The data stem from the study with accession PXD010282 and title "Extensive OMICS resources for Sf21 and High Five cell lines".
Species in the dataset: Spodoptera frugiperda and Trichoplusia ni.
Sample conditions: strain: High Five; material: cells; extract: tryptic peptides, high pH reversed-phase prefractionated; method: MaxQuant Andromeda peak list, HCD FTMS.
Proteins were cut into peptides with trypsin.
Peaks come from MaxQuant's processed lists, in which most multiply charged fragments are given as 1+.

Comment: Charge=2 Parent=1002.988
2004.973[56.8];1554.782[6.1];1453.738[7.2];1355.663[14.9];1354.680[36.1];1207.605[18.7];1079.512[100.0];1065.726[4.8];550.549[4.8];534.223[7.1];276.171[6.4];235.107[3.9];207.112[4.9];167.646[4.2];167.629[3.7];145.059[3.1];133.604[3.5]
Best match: SFSETVFKPVSQENSYR (prob. 0.90)
Modifications: none | Intensity explained: 86% | Cleavages seen: 6 of 16 | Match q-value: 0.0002 | Residues whose order the peaks leave open: S1-F2, S3-E4, P9-R17
Assignments: {"a2": 207.112, "b2": 235.107, "internal-FK": 276.171, "b5-H2O": 534.223, "y9": 1079.512, "y10": 1207.605, "y11": 1354.680, "y12": 1453.738, "y13": 1554.782, "prec": 2004.973}